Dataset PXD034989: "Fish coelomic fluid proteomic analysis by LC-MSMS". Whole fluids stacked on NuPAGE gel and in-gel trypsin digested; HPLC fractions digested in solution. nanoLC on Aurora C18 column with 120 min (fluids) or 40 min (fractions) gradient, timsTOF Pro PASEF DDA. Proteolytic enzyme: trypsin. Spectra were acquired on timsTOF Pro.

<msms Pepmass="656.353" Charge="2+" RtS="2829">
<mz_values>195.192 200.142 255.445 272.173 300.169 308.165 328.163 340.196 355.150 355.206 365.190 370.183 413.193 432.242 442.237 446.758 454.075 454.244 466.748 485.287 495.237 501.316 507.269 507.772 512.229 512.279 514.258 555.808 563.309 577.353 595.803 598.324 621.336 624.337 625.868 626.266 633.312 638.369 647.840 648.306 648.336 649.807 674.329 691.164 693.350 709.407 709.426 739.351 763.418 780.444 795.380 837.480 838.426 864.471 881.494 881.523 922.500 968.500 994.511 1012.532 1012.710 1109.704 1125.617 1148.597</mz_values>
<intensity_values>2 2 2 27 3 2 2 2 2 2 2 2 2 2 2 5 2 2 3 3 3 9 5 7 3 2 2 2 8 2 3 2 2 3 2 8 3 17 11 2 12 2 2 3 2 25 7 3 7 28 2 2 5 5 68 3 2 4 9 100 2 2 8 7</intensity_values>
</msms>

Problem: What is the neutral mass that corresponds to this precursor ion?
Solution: Applying (m/z − 1.00728) × 2 yields 1310.691 Da.

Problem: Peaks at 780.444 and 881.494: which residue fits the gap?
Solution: Delta = 101.050; match: threonine (T) (residue mass 101.048).

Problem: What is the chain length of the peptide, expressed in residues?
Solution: 11 residues.

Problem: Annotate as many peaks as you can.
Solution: a2 at 272.173; b2 at 300.169; y6++ at 355.206; int HNL at 365.190; b3-H2O at 413.193; y8-H2O++ at 432.242; y4 at 501.316; y10++ at 563.309; y5-NH3 at 621.336; y5 at 638.369; parent-NH3++ at 647.840; parent-NH3++ 13C at 648.336; b6 at 674.329; y6 at 709.407; y7-NH3 at 763.418; y7 at 780.444; y8-NH3 at 864.471; y8 at 881.494; y9-H2O at 994.511; y9 at 1012.532; y10 at 1125.617

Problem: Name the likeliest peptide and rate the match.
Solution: WIMTAAHNLVR
ID confidence: 99%

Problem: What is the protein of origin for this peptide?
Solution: complement subcomponent C1r (A0A8K9WY09, Oncorhynchus mykiss), residues 559 to 569; number of other genes with the same peptide: 2.

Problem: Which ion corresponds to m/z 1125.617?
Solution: Peak at m/z 1125.617, assigned y10: the last 10 residues (IMTAAHNLVR), charge 1+.

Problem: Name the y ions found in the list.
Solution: y4, y5, y6, y7, y8, y9 and y10.